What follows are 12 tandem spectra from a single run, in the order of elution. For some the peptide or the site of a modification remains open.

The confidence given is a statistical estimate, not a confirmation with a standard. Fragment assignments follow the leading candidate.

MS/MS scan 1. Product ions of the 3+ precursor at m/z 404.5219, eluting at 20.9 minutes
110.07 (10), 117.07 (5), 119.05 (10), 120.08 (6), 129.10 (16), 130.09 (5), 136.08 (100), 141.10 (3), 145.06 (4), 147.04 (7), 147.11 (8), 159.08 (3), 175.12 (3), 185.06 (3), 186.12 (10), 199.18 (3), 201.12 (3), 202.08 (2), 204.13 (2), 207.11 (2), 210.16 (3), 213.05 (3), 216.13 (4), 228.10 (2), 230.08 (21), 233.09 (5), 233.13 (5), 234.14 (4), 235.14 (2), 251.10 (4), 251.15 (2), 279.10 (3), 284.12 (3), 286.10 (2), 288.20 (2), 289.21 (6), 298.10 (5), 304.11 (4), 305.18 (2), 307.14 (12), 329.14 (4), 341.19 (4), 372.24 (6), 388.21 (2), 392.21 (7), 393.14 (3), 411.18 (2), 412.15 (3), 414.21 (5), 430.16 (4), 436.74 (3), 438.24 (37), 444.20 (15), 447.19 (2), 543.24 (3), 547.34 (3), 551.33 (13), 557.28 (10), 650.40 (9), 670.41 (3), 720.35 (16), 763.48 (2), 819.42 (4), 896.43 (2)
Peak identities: 147.11 [y1 +K] | 307.14 [y2 +C(cam)] | 444.20 [y3 +H] | 557.28 [y4 +L] | 720.35 [y5 +Y] | 819.42 [y6 +V] | 279.10 [b2 +YD] | 393.14 [b3 +N] | 129.10 [y1-H2O] | 130.09 [y1-NH3] | 251.10 [a2] | 202.08 [int DN-CO] | 230.08 [int DN] | 251.15 [int LH] | 298.10 [int HC(cam)] | 329.14 [int DNV] | 411.18 [int LHC(cam)] | 414.21 [int YLH] | 110.07 [immonium H] | 136.08 [immonium Y]
First choice: YDNVYLHC(cam)K (confident)
PTMs: carbamidomethylation on C8; Error: -0.2 ppm; Matched intensity: 54%; From protein: ZP domain-containing protein-like (LOC116301744, A0A6P8IIX3); Residues: 263-271; Neutral mass: 1210.544 Da

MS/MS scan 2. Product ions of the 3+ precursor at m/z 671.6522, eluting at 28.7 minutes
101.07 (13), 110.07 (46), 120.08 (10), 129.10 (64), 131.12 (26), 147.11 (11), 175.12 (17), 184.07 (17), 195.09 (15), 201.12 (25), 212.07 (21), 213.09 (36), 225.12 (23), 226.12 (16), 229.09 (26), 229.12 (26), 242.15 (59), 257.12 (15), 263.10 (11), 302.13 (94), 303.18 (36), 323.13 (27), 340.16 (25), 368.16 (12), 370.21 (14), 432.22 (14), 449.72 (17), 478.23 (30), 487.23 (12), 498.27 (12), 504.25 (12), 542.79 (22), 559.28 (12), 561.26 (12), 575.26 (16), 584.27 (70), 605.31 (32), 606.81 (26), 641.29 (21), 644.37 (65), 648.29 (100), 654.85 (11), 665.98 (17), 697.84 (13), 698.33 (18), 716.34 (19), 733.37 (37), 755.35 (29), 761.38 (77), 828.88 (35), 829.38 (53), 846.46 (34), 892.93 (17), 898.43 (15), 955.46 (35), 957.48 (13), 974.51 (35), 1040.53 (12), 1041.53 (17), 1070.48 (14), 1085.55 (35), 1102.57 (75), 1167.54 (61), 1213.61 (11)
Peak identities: 175.12 [y1 +R] | 303.18 [y2 +Q] | 432.22 [y3 +E] | 561.26 [y4 +E] | 648.29 [y5 +S] | 761.38 [y6 +L] | 898.43 [y7 +H] | 449.72 [y7++] | 955.46 [y8 +G] | 478.23 [y8++] | 1070.48 [y9 +D] | 1167.54 [y10 +P] | 584.27 [y10++] | 641.29 [y11++ +N] | 697.84 [y12++ +L] | 755.35 [y13++ +D] | 828.88 [y14++ +F] | 892.93 [y15++ +K] | 229.09 [b2 +NN] | 504.25 [b4 +KF] | 575.26 [y10-H2O++] | 212.07 [b2-NH3] | 340.16 [b3-NH3] | 487.23 [b4-NH3] | 829.38 [b7-NH3] | 665.98 [prec-NH3+++] | 195.09 [int GH] | 201.12 [int LS] | 213.09 [int PD] | 229.12 [int DL] | 263.10 [int FD] | 101.07 [immonium Q] | 110.07 [immonium H] | 120.08 [immonium F] | 698.33 [y12++ 13C]
First choice: NNKFDLNPDGHLSEEQR (confident)
PTMs: none; Error: -0.0 ppm; Matched intensity: 54%; From protein: Failed axon connections homolog (LOC116292858, A0A6P8HM51); Residues: 134-150; Neutral mass: 2011.935 Da

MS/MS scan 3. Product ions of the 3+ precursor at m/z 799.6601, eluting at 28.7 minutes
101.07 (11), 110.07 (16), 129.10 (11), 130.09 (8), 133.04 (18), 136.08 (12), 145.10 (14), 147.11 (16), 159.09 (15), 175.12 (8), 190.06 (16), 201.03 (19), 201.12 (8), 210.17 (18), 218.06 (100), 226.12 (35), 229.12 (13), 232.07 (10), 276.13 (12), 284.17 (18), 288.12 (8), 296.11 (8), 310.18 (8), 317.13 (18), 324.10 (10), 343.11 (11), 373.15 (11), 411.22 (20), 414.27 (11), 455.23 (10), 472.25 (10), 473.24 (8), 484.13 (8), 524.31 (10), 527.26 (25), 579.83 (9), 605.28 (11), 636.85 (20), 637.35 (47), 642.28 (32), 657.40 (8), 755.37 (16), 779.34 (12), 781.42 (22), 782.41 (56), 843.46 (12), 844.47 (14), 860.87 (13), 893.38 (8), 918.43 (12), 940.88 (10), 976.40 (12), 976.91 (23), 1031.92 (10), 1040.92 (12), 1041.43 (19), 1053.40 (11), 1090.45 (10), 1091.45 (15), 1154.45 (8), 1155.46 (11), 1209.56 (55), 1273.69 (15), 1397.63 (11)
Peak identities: 147.11 [y1 +K] | 284.17 [y2 +H] | 527.26 [y4 +NE] | 642.28 [y5 +N(deam)] | 755.37 [y6 +L] | 918.43 [y7 +Y] | 1209.56 [y10 +PGH] | 605.28 [y10++] | 1397.63 [y12 +ST] | 779.34 [y13++ +C(cam)] | 860.87 [y14++ +Y] | 940.88 [y15++ +C(cam)] | 976.40 [y16++ +A] | 1040.92 [y17++ +E] | 1090.45 [y18++ +V] | 218.06 [b2 +GC(cam)] | 317.13 [b3 +V] | 129.10 [y1-H2O] | 130.09 [y1-NH3] | 1031.92 [y17-H2O++] | 190.06 [a2] | 201.12 [int VE-CO] | 229.12 [int VE] | 232.07 [int AC(cam)] | 296.11 [int C(cam)Y-CO] | 324.10 [int C(cam)Y] | 484.13 [int C(cam)YC(cam)] | 110.07 [immonium H] | 133.04 [immonium C(cam)] | 136.08 [immonium Y] | 976.91 [y16++ 13C] | 1041.43 [y17++ 13C]
First choice: GC(cam)VEAC(cam)YC(cam)STPGHYLN(deam)NEHK (fairly confident)
PTMs: carbamidomethylation on C2, carbamidomethylation on C6, carbamidomethylation on C8 and deamidation on N16; Error: -1.5 ppm; Matched intensity: 54%; From protein: Mucin-5AC-like (LOC116293413, A0A6P8HLS4); Residues: 1236-1255; Neutral mass: 2395.958 Da

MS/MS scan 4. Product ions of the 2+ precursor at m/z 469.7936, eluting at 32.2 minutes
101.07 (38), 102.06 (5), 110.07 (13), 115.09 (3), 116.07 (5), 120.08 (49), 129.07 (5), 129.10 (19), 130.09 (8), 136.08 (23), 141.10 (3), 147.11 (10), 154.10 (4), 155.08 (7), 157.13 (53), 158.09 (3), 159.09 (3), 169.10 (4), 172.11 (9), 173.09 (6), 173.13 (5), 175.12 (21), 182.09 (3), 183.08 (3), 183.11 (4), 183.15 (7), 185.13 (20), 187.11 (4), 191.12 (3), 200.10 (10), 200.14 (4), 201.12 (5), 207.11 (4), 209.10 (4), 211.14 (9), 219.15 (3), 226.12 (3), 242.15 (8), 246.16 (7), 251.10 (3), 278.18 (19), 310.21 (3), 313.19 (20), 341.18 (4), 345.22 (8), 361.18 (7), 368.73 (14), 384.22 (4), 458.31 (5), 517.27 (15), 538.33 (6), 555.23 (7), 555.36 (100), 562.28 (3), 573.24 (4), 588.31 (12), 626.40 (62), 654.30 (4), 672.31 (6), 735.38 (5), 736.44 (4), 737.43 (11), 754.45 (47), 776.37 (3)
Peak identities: 175.12 [y1 +R] | 246.16 [y2 +A] | 345.22 [y3 +V] | 458.31 [y4 +L] | 555.36 [y5 +P] | 278.18 [y5++] | 626.40 [y6 +A] | 754.45 [y7 +Q] | 185.13 [b2 +AL] | 313.19 [b3 +Q] | 384.22 [b4 +A] | 158.09 [y1-NH3] | 538.33 [y5-NH3] | 737.43 [y7-NH3] | 157.13 [a2] | 141.10 [int AP-CO] | 169.10 [int AP] | 172.11 [int QA-CO] | 183.15 [int PL-CO] | 200.10 [int QA] | 211.14 [int PL] | 242.15 [int LQ] | 310.21 [int PLV] | 101.07 [immonium Q]
First choice: ALQAPLVAR (confident)
PTMs: none; Error: +1.9 ppm; Matched intensity: 62%; From protein: Spectrin alpha chain, non-erythrocytic 1-like (LOC116308157, A0A6P8J9G7); Residues: 771-779; Neutral mass: 937.573 Da

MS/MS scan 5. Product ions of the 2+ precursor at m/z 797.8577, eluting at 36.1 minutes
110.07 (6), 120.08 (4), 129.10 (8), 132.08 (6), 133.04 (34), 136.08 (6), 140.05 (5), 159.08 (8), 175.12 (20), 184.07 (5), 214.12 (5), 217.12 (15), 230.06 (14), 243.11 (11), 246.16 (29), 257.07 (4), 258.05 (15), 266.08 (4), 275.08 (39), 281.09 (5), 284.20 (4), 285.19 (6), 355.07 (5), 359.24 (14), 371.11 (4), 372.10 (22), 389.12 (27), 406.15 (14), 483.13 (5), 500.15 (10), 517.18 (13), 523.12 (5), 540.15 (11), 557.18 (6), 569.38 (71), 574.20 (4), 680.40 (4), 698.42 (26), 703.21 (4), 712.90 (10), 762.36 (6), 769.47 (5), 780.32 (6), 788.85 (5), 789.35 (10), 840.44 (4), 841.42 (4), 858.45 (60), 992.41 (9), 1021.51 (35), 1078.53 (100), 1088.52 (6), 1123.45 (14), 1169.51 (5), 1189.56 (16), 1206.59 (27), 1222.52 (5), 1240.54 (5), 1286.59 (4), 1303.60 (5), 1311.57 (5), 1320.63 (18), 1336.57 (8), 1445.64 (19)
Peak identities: 175.12 [y1 +R] | 246.16 [y2 +A] | 359.24 [y3 +L] | 569.38 [y5 +PL] | 698.42 [y6 +E] | 858.45 [y7 +C(cam)] | 1021.51 [y8 +Y] | 1078.53 [y9 +G] | 1206.59 [y10 +Q] | 1320.63 [y11 +N] | 275.08 [b2 +C(cam)N] | 389.12 [b3 +N] | 517.18 [b4 +Q] | 574.20 [b5 +G] | 680.40 [y6-H2O] | 840.44 [y7-H2O] | 841.42 [y7-NH3] | 1189.56 [y10-NH3] | 1303.60 [y11-NH3] | 257.07 [b2-H2O] | 258.05 [b2-NH3] | 371.11 [b3-H2O] | 372.10 [b3-NH3] | 500.15 [b4-NH3] | 557.18 [b5-NH3] | 133.04 [a1] | 788.85 [prec-H2O++] | 789.35 [prec-NH3++] | 243.11 [int NQ] | 136.08 [immonium Y]
First choice: C(cam)NNQGYC(cam)EPLLAR (confident)
PTMs: carbamidomethylation on C1 and carbamidomethylation on C7; Error: -1.2 ppm; Matched intensity: 72%; From protein: Protocadherin-like protein (LOC116305383, A0A6P8IZC5); Residues: 3808-3820; Neutral mass: 1593.701 Da

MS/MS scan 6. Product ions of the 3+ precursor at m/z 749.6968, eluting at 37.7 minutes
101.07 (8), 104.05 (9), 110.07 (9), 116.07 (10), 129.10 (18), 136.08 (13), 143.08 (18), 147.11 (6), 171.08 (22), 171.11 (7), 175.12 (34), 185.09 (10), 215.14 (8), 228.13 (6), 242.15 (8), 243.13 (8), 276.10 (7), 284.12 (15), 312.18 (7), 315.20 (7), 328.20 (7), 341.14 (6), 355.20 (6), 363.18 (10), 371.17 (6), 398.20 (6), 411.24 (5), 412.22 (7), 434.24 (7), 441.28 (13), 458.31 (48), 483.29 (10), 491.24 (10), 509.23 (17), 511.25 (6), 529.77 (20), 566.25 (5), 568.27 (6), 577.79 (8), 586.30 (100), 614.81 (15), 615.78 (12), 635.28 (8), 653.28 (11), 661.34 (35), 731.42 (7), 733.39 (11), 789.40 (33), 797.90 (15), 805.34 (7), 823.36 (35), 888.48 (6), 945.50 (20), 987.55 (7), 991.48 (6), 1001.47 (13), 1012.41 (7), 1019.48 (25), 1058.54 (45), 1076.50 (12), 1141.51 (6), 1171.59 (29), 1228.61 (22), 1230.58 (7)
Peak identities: 175.12 [y1 +R] | 363.18 [y3 +GM] | 491.24 [y4 +Q] | 661.34 [y6 +GI] | 789.40 [y7 +Q] | 888.48 [y8 +V] | 945.50 [y9 +G] | 1058.54 [y10 +P(ox)] | 529.77 [y10++] | 1171.59 [y11 +P(ox)] | 586.30 [y11++] | 1228.61 [y12 +G] | 614.81 [y12++] | 797.90 [y16++] | 171.08 [b2 +GP(ox)] | 284.12 [b3 +P(ox)] | 341.14 [b4 +G] | 653.28 [b8] | 823.36 [b10 +P(ox)G] | 1019.48 [b12 +PV] | 1076.50 [b13 +G] | 577.79 [y11-NH3++] | 635.28 [b8-H2O] | 805.34 [b10-H2O] | 1001.47 [b12-H2O] | 143.08 [a2] | 991.48 [a12] | 171.11 [int GI] | 185.09 [int P(ox)A] | 228.13 [int VQ] | 242.15 [int IQ] | 398.20 [int P(ox)GVQ] | 511.25 [int P(ox)P(ox)GVQ] | 568.27 [int P(ox)P(ox)GVQG] | 101.07 [immonium Q] | 104.05 [immonium M]
First choice: GP(ox)P(ox)GP(ox)AGAP(ox)GPVGP(ox)P(ox)GVQGIQGMR (leaning)
Neutral mass: 2246.069 Da

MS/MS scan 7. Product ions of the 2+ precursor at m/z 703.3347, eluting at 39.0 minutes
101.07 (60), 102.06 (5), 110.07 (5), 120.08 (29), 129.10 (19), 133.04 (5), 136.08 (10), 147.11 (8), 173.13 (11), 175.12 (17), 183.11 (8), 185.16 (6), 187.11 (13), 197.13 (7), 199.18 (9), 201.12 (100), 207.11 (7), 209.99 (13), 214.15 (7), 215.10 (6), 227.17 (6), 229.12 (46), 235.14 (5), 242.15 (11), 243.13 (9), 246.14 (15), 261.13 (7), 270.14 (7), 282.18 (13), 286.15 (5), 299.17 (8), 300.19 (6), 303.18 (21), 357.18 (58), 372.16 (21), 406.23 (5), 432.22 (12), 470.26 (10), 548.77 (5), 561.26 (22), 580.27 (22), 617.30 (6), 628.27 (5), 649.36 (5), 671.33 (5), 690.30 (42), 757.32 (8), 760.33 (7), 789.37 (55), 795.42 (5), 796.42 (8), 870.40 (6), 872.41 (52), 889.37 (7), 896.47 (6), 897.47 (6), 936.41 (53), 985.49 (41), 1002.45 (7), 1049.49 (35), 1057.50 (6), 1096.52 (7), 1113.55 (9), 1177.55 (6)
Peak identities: none
First choice: not identified
Neutral mass: 1404.655 Da

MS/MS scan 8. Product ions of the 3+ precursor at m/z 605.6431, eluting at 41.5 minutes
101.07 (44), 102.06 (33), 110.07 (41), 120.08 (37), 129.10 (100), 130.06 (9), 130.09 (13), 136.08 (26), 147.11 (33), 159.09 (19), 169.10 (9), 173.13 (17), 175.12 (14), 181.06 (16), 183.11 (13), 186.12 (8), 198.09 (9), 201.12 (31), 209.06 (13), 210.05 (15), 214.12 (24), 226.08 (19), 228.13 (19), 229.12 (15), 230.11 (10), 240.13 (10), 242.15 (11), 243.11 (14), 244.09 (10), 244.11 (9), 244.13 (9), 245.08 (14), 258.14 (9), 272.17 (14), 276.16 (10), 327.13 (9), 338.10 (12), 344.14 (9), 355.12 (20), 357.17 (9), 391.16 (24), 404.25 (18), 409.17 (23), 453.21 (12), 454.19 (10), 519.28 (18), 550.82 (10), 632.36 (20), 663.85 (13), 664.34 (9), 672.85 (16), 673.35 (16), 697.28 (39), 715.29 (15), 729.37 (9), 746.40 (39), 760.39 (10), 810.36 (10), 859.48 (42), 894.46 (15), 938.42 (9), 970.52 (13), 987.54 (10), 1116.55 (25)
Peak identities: 147.11 [y1 +K] | 276.16 [y2 +E] | 404.25 [y3 +K] | 519.28 [y4 +D] | 632.36 [y5 +L] | 746.40 [y6 +N] | 859.48 [y7 +L] | 987.54 [y8 +Q] | 550.82 [y9++ +L] | 672.85 [y11++ +ED] | 243.11 [b2 +QN] | 715.29 [b6] | 129.10 [y1-H2O] | 130.09 [y1-NH3] | 258.14 [y2-H2O] | 729.37 [y6-NH3] | 970.52 [y8-NH3] | 663.85 [y11-H2O++] | 664.34 [y11-NH3++] | 226.08 [b2-NH3] | 355.12 [b3-NH3] | 453.21 [b4-H2O] | 454.19 [b4-NH3] | 697.28 [b6-H2O] | 810.36 [b7-H2O] | 938.42 [b8-H2O] | 101.07 [a1] | 201.12 [int EV-CO] | 228.13 [int LN] | 229.12 [int EV] | 242.15 [int LQ] | 244.09 [int NE] | 244.13 [int DK] | 245.08 [int ED] | 344.14 [int VED] | 357.17 [int DLQ] | 102.06 [immonium E] | 673.35 [y11++ 13C]
First choice: QNEVEDLQLNLDKEK (confident)
PTMs: none; Error: +0.9 ppm; Matched intensity: 64%; From protein: Myosin-10-like (LOC116307794, A0A6P8J216); Residues: 1414-1428; Neutral mass: 1813.907 Da

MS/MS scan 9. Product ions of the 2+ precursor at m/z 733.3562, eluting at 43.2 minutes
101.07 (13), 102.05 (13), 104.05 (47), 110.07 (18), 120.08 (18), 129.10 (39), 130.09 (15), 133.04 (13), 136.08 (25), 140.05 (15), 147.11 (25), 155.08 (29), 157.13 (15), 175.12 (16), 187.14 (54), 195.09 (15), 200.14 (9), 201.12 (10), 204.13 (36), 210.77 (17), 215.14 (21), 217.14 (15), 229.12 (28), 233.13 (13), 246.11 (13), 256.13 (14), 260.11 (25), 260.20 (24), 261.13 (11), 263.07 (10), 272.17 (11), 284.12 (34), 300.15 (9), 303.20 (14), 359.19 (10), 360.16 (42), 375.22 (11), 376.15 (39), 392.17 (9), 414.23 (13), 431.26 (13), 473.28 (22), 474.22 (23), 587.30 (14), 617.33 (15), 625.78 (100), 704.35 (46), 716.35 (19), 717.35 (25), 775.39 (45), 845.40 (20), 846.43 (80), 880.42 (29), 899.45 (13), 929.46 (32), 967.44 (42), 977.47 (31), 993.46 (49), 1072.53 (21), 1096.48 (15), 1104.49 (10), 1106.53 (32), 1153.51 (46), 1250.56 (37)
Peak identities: 147.11 [y1 +K] | 204.13 [y2 +G] | 303.20 [y3 +V] | 431.26 [y4 +Q] | 617.33 [y6 +GE] | 704.35 [y7 +S] | 775.39 [y8 +A] | 846.43 [y9 +A] | 993.46 [y10 +M(ox)] | 229.12 [b2 +LD] | 360.16 [b3 +M] | 129.10 [y1-H2O] | 130.09 [y1-NH3] | 414.23 [y4-NH3] | 929.46 [y10-CH4SO] | 201.12 [a2] | 392.17 [int MIM(ox)] | 101.07 [immonium Q] | 102.05 [immonium E] | 104.05 [immonium M]
First choice: LDMIM(ox)AASGEQVGK (fairly confident)
PTMs: oxidation on M5; Error: +1.8 ppm; Matched intensity: 37%; Neutral mass: 1464.698 Da

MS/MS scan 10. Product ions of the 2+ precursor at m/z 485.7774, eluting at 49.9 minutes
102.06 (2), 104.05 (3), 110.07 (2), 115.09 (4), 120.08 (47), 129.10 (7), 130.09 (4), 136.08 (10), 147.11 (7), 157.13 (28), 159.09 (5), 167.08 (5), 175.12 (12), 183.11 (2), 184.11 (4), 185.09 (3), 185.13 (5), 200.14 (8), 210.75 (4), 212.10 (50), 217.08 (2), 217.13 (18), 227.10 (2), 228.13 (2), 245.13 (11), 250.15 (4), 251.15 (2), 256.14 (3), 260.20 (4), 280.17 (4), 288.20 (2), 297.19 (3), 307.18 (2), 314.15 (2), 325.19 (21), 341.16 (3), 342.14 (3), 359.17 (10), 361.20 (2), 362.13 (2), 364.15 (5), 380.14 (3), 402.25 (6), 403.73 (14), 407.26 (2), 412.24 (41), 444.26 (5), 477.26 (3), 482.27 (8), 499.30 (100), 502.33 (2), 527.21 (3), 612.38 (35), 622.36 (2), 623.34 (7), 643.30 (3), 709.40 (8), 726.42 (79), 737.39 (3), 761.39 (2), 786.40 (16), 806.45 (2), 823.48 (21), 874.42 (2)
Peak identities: 175.12 [y1 +R] | 288.20 [y2 +L] | 402.25 [y3 +N] | 499.30 [y4 +P] | 250.15 [y4++] | 612.38 [y5 +L] | 726.42 [y6 +N] | 823.48 [y7 +P] | 412.24 [y7++] | 245.13 [b2 +FP] | 359.17 [b3 +N] | 482.27 [y4-NH3] | 709.40 [y6-NH3] | 806.45 [y7-NH3] | 403.73 [y7-NH3++] | 341.16 [b3-H2O] | 342.14 [b3-NH3] | 217.13 [a2] | 477.26 [prec-NH3++] | 184.11 [int PN-CO] | 200.14 [int NL-CO] | 212.10 [int PN] | 228.13 [int NL] | 325.19 [int PNL] | 120.08 [immonium F]
First choice: FPNLPNLR (confident)
PTMs: none; Error: +0.7 ppm; Matched intensity: 74%; From protein: Acidic leucine-rich nuclear phosphoprotein 32 family member B-like (LOC116288169, A0A6P8HDY6); Residues: 56-63; Neutral mass: 969.540 Da

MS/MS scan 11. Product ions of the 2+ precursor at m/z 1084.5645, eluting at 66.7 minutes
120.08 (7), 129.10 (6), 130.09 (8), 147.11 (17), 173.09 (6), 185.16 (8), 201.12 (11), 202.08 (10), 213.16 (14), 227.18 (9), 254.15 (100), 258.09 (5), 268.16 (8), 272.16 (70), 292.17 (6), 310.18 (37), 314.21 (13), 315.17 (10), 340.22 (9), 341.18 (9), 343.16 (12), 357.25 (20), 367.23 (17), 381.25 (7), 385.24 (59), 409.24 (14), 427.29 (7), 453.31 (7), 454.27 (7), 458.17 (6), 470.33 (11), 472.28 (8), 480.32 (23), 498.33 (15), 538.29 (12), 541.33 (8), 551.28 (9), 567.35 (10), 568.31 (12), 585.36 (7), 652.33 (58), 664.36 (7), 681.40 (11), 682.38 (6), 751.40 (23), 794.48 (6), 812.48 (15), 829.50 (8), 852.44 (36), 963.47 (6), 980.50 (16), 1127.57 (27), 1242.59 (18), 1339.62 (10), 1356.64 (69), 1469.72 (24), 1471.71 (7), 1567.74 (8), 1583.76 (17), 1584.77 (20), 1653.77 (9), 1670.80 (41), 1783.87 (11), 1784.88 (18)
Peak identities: 147.11 [y1 +K] | 310.18 [y2 +Y] | 409.24 [y3 +V] | 538.29 [y4 +E] | 652.33 [y5 +N] | 751.40 [y6 +V] | 852.44 [y7 +T] | 980.50 [y8 +Q] | 1127.57 [y9 +F] | 1242.59 [y10 +D] | 1356.64 [y11 +N] | 1469.72 [y12 +I] | 1583.76 [y13 +N] | 472.28 [b5] | 585.36 [b6 +L] | 812.48 [b8 +NI] | 129.10 [y1-H2O] | 130.09 [y1-NH3] | 292.17 [y2-H2O] | 963.47 [y8-NH3] | 1339.62 [y11-NH3] | 454.27 [b5-H2O] | 567.35 [b6-H2O] | 681.40 [b7-H2O] | 682.38 [b7-NH3] | 794.48 [b8-H2O] | 185.16 [int VL-CO] | 201.12 [int TV] | 213.16 [int VL] | 314.21 [int TVL] | 315.17 [int TVN] | 343.16 [int IND] | 120.08 [immonium F] | 1584.77 [y13 13C]
First choice: TTVLGLNINDFQTVNEVYK (tentative); else TTVLLGNINDFQTVNEVYK (doubtful)
The peaks leave doubt about the order of one residue pair.
Neutral mass: 2167.114 Da

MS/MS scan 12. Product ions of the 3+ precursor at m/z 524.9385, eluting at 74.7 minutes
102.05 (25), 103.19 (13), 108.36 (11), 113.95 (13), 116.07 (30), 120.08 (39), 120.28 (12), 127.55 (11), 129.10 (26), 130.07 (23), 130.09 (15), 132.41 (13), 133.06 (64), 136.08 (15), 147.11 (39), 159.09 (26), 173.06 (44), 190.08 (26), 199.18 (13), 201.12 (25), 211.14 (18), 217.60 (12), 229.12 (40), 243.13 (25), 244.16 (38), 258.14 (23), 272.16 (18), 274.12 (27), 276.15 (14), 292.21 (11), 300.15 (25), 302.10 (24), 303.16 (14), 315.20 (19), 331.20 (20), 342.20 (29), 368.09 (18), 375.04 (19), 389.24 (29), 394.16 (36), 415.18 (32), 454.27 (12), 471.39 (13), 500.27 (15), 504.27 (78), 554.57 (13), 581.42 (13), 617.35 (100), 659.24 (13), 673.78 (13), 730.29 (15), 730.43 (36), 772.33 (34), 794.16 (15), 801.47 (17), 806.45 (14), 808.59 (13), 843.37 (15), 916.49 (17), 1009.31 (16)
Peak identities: 147.11 [y1 +K] | 276.15 [y2 +E] | 389.24 [y3 +L] | 504.27 [y4 +D] | 617.35 [y5 +I] | 730.43 [y6 +L] | 801.47 [y7 +A] | 916.49 [y8 +D] | 229.12 [b2 +LN(deam)] | 415.18 [b4 +GE] | 772.33 [b7 +LED] | 843.37 [b8 +A] | 129.10 [y1-H2O] | 130.09 [y1-NH3] | 201.12 [a2] | 258.14 [a3] | 300.15 [int GEL] | 302.10 [int N(deam)GE] | 342.20 [int LID] | 102.05 [immonium E]
First choice: LN(deam)GELEDALIDLEK (confident)
PTMs: deamidation on N2; Error: +0.4 ppm; Matched intensity: 45%; From protein: Myosin heavy chain, striated muscle-like isoform X1 (LOC116299520, A0A6P8IE54); Residues: 1411-1424; Neutral mass: 1571.794 Da

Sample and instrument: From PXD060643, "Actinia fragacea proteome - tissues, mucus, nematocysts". Species: Actinia fragacea. Sample details: extract: SDT buffer protein extract, trypsin digest. The protease here was trypsin. Run on Q Exactive HF.